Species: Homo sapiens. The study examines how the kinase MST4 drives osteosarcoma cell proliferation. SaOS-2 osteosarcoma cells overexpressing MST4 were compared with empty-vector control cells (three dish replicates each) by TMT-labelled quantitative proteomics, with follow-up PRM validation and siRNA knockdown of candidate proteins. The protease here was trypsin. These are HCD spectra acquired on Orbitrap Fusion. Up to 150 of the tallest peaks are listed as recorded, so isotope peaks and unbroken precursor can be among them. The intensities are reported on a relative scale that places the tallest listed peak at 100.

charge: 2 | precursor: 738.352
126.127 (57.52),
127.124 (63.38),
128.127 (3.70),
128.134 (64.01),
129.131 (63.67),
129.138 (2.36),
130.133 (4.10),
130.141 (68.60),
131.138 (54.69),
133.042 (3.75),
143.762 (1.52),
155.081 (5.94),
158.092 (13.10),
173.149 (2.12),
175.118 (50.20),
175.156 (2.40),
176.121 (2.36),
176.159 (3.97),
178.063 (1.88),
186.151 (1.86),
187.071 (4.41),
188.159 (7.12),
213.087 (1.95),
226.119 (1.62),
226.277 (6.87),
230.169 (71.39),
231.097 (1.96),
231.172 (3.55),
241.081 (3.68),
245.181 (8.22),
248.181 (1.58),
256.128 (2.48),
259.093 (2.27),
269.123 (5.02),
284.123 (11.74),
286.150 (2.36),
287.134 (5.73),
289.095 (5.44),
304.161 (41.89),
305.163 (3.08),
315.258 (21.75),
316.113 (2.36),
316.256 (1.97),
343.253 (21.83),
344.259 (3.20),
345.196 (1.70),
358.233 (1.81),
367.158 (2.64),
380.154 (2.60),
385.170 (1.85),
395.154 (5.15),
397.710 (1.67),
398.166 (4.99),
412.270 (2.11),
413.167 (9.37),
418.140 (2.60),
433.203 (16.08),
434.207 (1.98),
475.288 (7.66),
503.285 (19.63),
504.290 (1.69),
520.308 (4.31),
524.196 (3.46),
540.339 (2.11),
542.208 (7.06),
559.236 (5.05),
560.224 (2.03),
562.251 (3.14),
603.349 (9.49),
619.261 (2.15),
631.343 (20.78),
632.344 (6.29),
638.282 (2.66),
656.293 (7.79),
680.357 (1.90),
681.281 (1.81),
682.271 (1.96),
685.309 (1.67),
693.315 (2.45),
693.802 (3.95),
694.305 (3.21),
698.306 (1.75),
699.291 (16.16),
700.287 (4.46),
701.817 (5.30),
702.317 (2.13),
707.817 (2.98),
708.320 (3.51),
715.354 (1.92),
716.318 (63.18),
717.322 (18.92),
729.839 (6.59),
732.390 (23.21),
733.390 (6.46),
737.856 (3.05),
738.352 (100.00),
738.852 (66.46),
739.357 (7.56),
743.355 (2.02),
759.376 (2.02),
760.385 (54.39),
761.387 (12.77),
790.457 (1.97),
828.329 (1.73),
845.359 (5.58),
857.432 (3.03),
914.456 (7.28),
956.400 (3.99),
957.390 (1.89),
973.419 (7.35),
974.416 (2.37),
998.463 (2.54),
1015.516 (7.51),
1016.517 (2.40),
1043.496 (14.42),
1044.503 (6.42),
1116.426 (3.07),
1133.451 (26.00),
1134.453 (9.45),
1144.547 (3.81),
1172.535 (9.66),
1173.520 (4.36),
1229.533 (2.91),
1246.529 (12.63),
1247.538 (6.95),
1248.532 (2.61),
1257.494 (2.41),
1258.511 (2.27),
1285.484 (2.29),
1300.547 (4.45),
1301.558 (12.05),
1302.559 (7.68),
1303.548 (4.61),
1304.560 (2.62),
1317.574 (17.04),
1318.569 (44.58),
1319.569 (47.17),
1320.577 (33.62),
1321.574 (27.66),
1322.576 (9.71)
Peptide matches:
  [+229.1629]-LC[+57.0215]QEPGEEER | confident, 99%
Modified residues: a TMT 6/10/11-plex tag on the N-terminus and carbamidomethylation on C2
Chemical formula: C57[13C]4H99N16[15N]O23S
Share of listed intensity explained: 75%
Bonds covered: 9 of 9
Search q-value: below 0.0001
Protein match: SHC SH2 domain-binding protein 1 (SHCBP1, Q8NEM2)
Position in protein: 352-361
Protein's organism: Homo sapiens
Order taken from the database: none
Peak identities: 126.13 reporter ion, 127.12 reporter ion, 128.13 reporter ion, 128.13 reporter ion, 129.13 reporter ion, 129.14 reporter ion, 130.13 reporter ion, 130.14 reporter ion, 131.14 reporter ion, 133.04 Imm-C(cam), 155.08 int(PG), 158.09 y1-NH3, 175.12 y1, 176.12 y1 M+1, 187.07 int(GE), 230.17 intact tag, 231.10 int(EE-CO), 231.17 intact tag M+1, 241.08 int(EE-H2O), 259.09 int(EE), 284.12 int(EPG), 286.15 y2-H2O, 287.13 y2-NH3, 289.10 int(C[+57.0215]Q), 304.16 y2, 305.16 y2 M+1, 315.26 a1, 316.11 int(GEE), 343.25 b1, 344.26 b1 M+1, 413.17 int(EPGE), 418.14 int(C[+57.0215]QE), 433.20 y3, 434.21 y3 M+1, 475.29 a2, 503.29 b2, 504.29 b2 M+1, 542.21 int(PGEEE), 562.25 y4, 603.35 a3, 619.26 y5, 631.34 b3, 632.34 b3 M+1, 698.31 y6-H2O, 699.29 y6-NH3, 716.32 y6, 717.32 y6 M+1, 729.84 prec-NH3++, 732.39 a4, 733.39 a4 M+1, 738.35 prec++, 738.85 prec++ M+1, 739.36 prec++ M+2, 743.36 b4-NH3, 760.39 b4, 761.39 b4 M+1, 828.33 y7-NH3, 845.36 y7, 857.43 b5, 914.46 b6, 956.40 y8-NH3, 973.42 y8, 974.42 y8 M+1, 1043.50 b7, 1044.50 b7 M+1, 1116.43 y9-NH3, 1133.45 y9, 1134.45 y9 M+1, 1144.55 a8, 1172.54 b8